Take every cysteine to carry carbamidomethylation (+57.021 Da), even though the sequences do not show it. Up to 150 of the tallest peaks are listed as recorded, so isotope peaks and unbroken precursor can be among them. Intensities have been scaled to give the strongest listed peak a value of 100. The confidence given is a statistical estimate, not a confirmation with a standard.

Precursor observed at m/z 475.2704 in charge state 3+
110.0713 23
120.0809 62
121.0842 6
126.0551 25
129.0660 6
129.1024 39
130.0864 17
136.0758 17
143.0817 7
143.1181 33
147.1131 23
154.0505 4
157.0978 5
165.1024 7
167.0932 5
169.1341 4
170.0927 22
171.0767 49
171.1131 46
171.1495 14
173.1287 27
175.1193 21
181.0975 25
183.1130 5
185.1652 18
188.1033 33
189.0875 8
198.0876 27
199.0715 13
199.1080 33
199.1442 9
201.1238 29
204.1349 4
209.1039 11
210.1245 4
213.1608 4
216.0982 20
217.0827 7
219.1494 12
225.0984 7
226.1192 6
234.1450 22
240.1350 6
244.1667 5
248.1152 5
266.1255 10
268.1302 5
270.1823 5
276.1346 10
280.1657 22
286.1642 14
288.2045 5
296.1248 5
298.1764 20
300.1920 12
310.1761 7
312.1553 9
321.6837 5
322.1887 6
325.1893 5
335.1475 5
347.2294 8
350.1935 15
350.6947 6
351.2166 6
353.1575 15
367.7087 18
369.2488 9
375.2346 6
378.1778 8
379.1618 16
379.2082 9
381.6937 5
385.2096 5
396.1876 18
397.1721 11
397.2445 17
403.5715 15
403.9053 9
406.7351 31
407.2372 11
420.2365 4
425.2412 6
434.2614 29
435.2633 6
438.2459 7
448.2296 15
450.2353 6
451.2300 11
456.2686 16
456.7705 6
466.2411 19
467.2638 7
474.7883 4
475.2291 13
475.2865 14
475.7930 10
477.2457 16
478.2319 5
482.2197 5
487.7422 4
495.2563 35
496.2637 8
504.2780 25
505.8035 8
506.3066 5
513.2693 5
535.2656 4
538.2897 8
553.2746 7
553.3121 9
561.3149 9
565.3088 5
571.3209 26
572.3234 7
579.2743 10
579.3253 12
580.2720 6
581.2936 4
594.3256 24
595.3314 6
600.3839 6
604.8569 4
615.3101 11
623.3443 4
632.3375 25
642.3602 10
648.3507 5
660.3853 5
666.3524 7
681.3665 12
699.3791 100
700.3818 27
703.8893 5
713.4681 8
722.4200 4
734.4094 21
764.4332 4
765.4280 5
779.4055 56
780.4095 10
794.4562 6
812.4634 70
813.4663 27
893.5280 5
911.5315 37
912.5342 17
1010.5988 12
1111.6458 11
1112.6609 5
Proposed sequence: QSPTVVLGAHSLSK, probability 99%
PTMs: none | Chemical formula: C62H106N18O20 | Calculated mass: 1422.7831 Da | Intensity explained: 48% | Bond coverage: 12 of 13 | Source protein: Granzyme K (GZMK, P49863) | Location: 76-89 | Precursor neutral mass: 1422.789 Da
Marked peaks: 147.1131 (y1); 234.1450 (y2); 347.2294 (y3); 434.2614 (y4); 571.3209 (y5); 286.1642 (y5(2+)); 642.3602 (y6); 321.6837 (y6(2+)); 699.3791 (y7); 350.1935 (y7(2+)); 812.4634 (y8); 406.7351 (y8(2+)); 911.5315 (y9); 456.2686 (y9(2+)); 1010.5988 (y10); 505.8035 (y10(2+)); 1111.6458 (y11); 604.8569 (y12(2+)); 403.5715 (y12(3+)); 216.0982 (b2); 513.2693 (b5); 129.1024 (y1-18); 130.0864 (y1-17); 553.3121 (y5-18); 681.3665 (y7-18); 794.4562 (y8-18); 893.5280 (y9-18); 198.0876 (b2-18); 199.0715 (b2-17); 296.1248 (b3-17); 396.1876 (b4-18); 397.1721 (b4-17); 495.2563 (b5-18); 594.3256 (b6-18); 764.4332 (b8-18); 188.1033 (a2); 266.1255 (int GAH); 270.1823 (int VLG); 280.1657 (int PTV-18); 298.1764 (int PTV); 300.1920 (int TVV); 353.1575 (int GAHS); 369.2488 (int VVLG); 379.2082 (int LGAH); 385.2096 (int SPTV); 397.2445 (int PTVV); 110.0713 (imm H); 350.6947 (y7(2+) 13C); 403.9053 (y12(3+) 13C); 407.2372 (y8(2+) 13C); 435.2633 (y4 13C); 456.7705 (y9(2+) 13C); 496.2637 (b5-18 13C); 506.3066 (y10(2+) 13C); 572.3234 (y5 13C); 595.3314 (b6-18 13C); 700.3818 (y7 13C); 813.4663 (y8 13C); 912.5342 (y9 13C)

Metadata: Organism of origin: Homo sapiens. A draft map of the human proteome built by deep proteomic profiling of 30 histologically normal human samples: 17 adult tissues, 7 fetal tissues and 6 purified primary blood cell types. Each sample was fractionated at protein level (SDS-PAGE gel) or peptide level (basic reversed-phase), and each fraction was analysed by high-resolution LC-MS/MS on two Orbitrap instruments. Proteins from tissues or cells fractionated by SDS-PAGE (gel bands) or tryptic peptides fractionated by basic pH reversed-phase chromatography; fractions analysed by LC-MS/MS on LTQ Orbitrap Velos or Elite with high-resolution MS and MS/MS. Sample details: clinical group: histologically normal; time: adult; material: natural killer cells; extract: SDS-PAGE gel protein fractionation; method: gel fractionation, LTQ Orbitrap Elite; fraction: 20. The fragmentation method was HCD.